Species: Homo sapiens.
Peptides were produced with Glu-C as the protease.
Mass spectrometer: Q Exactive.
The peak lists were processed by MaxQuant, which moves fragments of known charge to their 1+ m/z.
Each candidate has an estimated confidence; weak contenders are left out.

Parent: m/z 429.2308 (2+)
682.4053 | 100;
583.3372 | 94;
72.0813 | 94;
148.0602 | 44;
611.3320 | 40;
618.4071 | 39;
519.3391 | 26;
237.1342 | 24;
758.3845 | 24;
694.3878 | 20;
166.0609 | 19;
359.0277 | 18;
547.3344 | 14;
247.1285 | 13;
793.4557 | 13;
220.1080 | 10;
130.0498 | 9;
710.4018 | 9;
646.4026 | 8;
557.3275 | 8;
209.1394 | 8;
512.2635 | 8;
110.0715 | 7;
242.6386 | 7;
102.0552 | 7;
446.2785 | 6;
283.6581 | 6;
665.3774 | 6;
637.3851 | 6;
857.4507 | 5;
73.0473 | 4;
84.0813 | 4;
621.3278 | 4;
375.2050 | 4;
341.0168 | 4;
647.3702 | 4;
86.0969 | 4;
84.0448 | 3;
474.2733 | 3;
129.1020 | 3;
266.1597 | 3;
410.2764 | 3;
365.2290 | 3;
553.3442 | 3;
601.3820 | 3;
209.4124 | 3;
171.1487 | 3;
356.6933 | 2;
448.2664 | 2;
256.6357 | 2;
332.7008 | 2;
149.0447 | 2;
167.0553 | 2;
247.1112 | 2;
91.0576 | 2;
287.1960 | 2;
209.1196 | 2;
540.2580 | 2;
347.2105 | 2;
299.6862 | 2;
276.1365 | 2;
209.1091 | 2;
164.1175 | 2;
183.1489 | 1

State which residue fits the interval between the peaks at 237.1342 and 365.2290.
For a gap of 128.0948, the match is lysine (K), with residue mass 128.0950.

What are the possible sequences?
VHKM[Oxidation]VVE
Chance of being right: 99%
Alternatives: none found

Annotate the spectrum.
148.0602: y1, 247.1285: y2, 621.3278: y5, 758.3845: y6, 237.1342: b2, 365.2290: b3, 512.2635: b4, 256.6357: b4++, 611.3320: b5, 710.4018: b6, 130.0498: y1-H2O, 557.3275: y5-CH4SO, 694.3878: y6-CH4SO, 448.2664: b4-CH4SO, 547.3344: b5-CH4SO, 646.4026: b6-CH4SO, 209.1394: a2, 583.3372: a5, 682.4053: a6, 857.4507: p, 375.2050: int(KM[Oxidation]V), 474.2733: int(KM[Oxidation]VV), 72.0813: immonium V, 84.0448: immonium E-H2O, 84.0813: immonium K-NH3, 102.0552: immonium E, 110.0715: immonium H

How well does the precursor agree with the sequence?
Calculation gives m/z 429.2311, hence an error of -0.7 ppm.

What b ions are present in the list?
b2, b3, b4, b5 and b6.